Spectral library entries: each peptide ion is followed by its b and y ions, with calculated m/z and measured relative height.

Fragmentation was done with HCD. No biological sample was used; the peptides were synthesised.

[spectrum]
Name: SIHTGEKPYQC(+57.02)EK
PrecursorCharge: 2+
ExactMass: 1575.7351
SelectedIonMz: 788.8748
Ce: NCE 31
147.113 [2] "y1"
338.182 [43] "b3"
436.186 [19] "y3"
439.230 [19] "b4"
564.245 [6] "y4"
620.287 [9] "y10²⁺"
625.294 [17] "b6"
651.301 [6] "b11²⁺"
688.817 [100] "y11²⁺"
715.822 [8] "b12²⁺"
745.359 [7] "y12²⁺"
753.389 [17] "b7"
824.361 [49] "y6"
952.456 [15] "y7"
1013.505 [5] "b9"
1081.498 [9] "y8"
1138.520 [38] "y9"
1141.564 [6] "b10"
1239.567 [44] "y10"
1301.594 [5] "b11"
1376.626 [8] "y11"

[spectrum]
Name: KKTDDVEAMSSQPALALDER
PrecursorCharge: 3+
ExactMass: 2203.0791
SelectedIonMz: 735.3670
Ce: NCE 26
129.102 [25] "b2²⁺"
175.119 [9] "y1"
257.197 [2] "b2"
304.162 [18] "y2"
419.188 [4] "y3"
442.745 [40] "y8²⁺"
444.227 [5] "b8²⁺"
473.272 [2] "b4"
509.747 [6] "b9²⁺"
532.273 [10] "y4"
553.263 [9] "b10²⁺"
588.299 [4] "b5"
596.779 [10] "b11²⁺"
603.310 [20] "y5"
660.809 [30] "b12²⁺"
687.367 [4] "b6"
694.846 [2] "y13²⁺"
709.335 [6] "b13²⁺"
716.394 [19] "y6"
744.854 [4] "b14²⁺"
787.431 [13] "y7"
801.396 [7] "b15²⁺"
816.410 [4] "b7"
836.914 [10] "b16²⁺"
884.484 [100] "y8"
887.447 [11] "b8"
893.456 [3] "b17²⁺"
1012.542 [5] "y9"
1018.487 [11] "b9"
1038.499 [3] "y19²⁺"
1099.574 [4] "y10"
1105.519 [4] "b10"
1186.606 [4] "y11"
1192.551 [4] "b11"
1320.610 [7] "b12"

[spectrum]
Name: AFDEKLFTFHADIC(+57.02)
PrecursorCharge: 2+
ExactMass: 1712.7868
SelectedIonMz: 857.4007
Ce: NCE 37
179.048 [100] "y1"
219.113 [61] "b2"
292.133 [29] "y2"
334.140 [94] "b3"
407.159 [3] "y3"
463.182 [25] "b4"
478.197 [4] "y4"
550.277 [3] "b9²⁺"
591.277 [8] "b5"
615.255 [47] "y5"
618.806 [9] "b10²⁺"
626.313 [3] "y10²⁺"
654.325 [3] "b11²⁺"
704.361 [33] "b6"
711.838 [21] "b12²⁺"
762.324 [11] "y6"
851.430 [12] "b7"
863.372 [12] "y7"
952.477 [10] "b8"
1010.440 [15] "y8"
1099.546 [15] "b9"
1123.524 [12] "y9"
1236.605 [3] "b10"
1251.619 [5] "y10"
1422.669 [3] "b12"
1495.689 [2] "y12"

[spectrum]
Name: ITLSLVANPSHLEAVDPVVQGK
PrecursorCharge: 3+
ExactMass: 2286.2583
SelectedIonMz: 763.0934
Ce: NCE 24
147.113 [2] "y1"
204.134 [6] "y2"
215.139 [43] "b2"
328.223 [4] "b3"
332.193 [8] "y3"
371.708 [1] "y7²⁺"
415.255 [24] "b4"
421.243 [1] "y8²⁺"
431.261 [6] "y4"
528.339 [12] "b5"
530.330 [1] "y5"
623.861 [1] "b12²⁺"
627.382 [47] "y6"
646.354 [6] "y12²⁺"
688.383 [5] "b13²⁺"
689.870 [2] "y13²⁺"
698.445 [3] "b7"
723.901 [7] "b14²⁺"
738.396 [39] "y14²⁺"
742.409 [19] "y7"
773.435 [2] "b15²⁺"
795.418 [33] "y15²⁺"
812.488 [3] "b8"
830.936 [93] "y16²⁺"
830.949 [93] "b16²⁺"
841.478 [7] "y8"
880.471 [100] "y17²⁺"
912.515 [10] "y9"
929.009 [1] "b18²⁺"
937.013 [37] "y18²⁺"
980.529 [60] "y19²⁺"
1037.071 [48] "y20²⁺"
1041.557 [6] "y10"
1042.573 [4] "b20²⁺"
1087.594 [14] "y21²⁺"
1154.642 [4] "y11"
1291.700 [1] "y12"
1446.795 [3] "b14"
1475.785 [2] "y14"
1660.865 [1] "y16"
1660.891 [1] "b16"

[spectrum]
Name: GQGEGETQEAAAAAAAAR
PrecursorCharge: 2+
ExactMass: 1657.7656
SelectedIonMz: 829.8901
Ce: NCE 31
175.119 [24] "y1"
186.087 [21] "b2"
243.109 [13] "b3"
246.156 [20] "y2"
317.193 [20] "y3"
388.230 [28] "y4"
459.267 [30] "y5"
530.305 [56] "y6"
601.342 [67] "y7"
672.379 [72] "y8"
743.416 [100] "y9"
787.322 [13] "b8"
872.458 [82] "y10"
916.364 [10] "b9"
987.401 [11] "b10"
1000.517 [61] "y11"
1101.565 [60] "y12"
1287.629 [22] "y14"

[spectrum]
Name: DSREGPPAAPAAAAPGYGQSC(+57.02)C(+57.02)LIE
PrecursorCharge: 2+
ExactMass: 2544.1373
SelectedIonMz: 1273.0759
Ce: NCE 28
261.145 [2] "y2"
359.167 [7] "b3"
488.210 [9] "b4"
534.259 [5] "y4"
545.231 [16] "b5"
642.284 [4] "b6"
694.290 [3] "y5"
739.337 [1] "b7"
781.322 [3] "y6"
790.379 [1] "b17²⁺"
810.374 [27] "b8"
881.411 [92] "b9"
882.919 [2] "b19²⁺"
909.380 [2] "y7"
926.435 [1] "b20²⁺"
966.402 [10] "y8"
978.464 [2] "b10"
1006.450 [2] "b21²⁺"
1049.501 [14] "b11"
1086.465 [6] "b22²⁺"
1120.538 [18] "b12"
1129.465 [4] "y9"
1143.007 [19] "b23²⁺"
1191.575 [39] "b13"
1199.549 [11] "b24²⁺"
1262.612 [100] "b14"
1283.539 [68] "y11"
1354.577 [11] "y12"
1359.665 [2] "b15"
1425.614 [2] "y13"
1579.750 [1] "b17"

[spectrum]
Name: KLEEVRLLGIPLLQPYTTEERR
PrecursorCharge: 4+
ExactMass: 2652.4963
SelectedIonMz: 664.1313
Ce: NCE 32
166.114 [25] "y2²⁺"
175.119 [13] "y1"
230.635 [9] "y3²⁺"
242.186 [8] "b2"
331.220 [6] "y2"
371.229 [2] "b3"
378.224 [3] "b6²⁺"
396.204 [2] "y6²⁺"
434.766 [2] "b7²⁺"
460.263 [2] "y3"
491.308 [5] "b8²⁺"
500.271 [3] "b4"
501.604 [34] "y12³⁺"
519.819 [12] "b9²⁺"
526.262 [30] "y8²⁺"
539.298 [1] "y13³⁺"
576.361 [25] "b10²⁺"
589.305 [1] "y4"
590.291 [12] "y9²⁺"
624.887 [5] "b11²⁺"
646.833 [29] "y10²⁺"
681.429 [13] "b12²⁺"
685.729 [3] "y17³⁺"
690.353 [2] "y5"
703.375 [15] "y11²⁺"
718.751 [24] "y18³⁺"
737.971 [4] "b13²⁺"
751.902 [85] "y12²⁺"
755.441 [1] "b6"
761.766 [16] "y19³⁺"
791.401 [3] "y6"
802.001 [3] "b14²⁺"
804.780 [99] "y20³⁺"
808.444 [3] "y13²⁺"
836.954 [8] "y14²⁺"
842.474 [100] "y21³⁺"
893.497 [2] "y15²⁺"
950.039 [2] "y16²⁺"
1038.631 [4] "b9"
1051.517 [6] "y8"
1151.715 [7] "b10"

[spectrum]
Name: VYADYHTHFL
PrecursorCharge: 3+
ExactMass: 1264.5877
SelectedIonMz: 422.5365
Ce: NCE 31
132.102 [45] "y1"
263.139 [34] "b2"
279.170 [94] "y2"
327.672 [39] "y5²⁺"
409.203 [47] "y6²⁺"
416.229 [100] "y3"
466.717 [20] "y7²⁺"
502.235 [43] "y8²⁺"
517.277 [60] "y4"
654.336 [43] "y5"
817.399 [40] "y6"
932.426 [68] "y7"
1003.463 [32] "y8"

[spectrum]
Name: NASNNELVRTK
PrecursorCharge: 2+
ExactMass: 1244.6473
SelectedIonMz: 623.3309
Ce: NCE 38
147.113 [100] "y1"
186.087 [50] "b2"
404.262 [63] "y3"
503.330 [45] "y4"
616.414 [37] "y5"
745.457 [44] "y6"
859.500 [46] "y7"
973.543 [40] "y8"
1060.575 [89] "y9"

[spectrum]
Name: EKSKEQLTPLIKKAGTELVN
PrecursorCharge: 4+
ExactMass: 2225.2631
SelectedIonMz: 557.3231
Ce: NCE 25
133.061 [100] "y1"
232.129 [20] "y2"
258.145 [1] "b2"
345.177 [1] "b3"
345.213 [1] "y3"
422.232 [1] "b7²⁺"
472.756 [17] "b8²⁺"
521.282 [3] "b9²⁺"
577.824 [12] "b10²⁺"
628.026 [8] "b17³⁺"
634.366 [5] "b11²⁺"
641.890 [2] "y12²⁺"
657.049 [10] "y18³⁺"
665.721 [44] "b18³⁺"
698.414 [2] "b12²⁺"
698.744 [41] "b19³⁺"
699.747 [4] "y19³⁺"
843.457 [2] "b7"
941.554 [3] "y17²⁺"
944.505 [12] "b8"
998.078 [5] "b18²⁺"

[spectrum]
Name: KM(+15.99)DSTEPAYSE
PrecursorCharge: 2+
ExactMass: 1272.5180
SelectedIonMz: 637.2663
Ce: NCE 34
148.060 [42] "y1"
235.092 [100] "y2"
276.138 [3] "b2"
354.647 [2] "b6²⁺"
391.165 [3] "b3"
398.156 [13] "y3"
403.173 [9] "b7²⁺"
438.692 [5] "b8²⁺"
478.197 [2] "b4"
520.224 [1] "b9²⁺"
566.246 [18] "y5"
579.244 [3] "b5"
708.287 [48] "b6"
876.377 [55] "b8"
1039.440 [15] "b9"
1126.472 [1] "b10"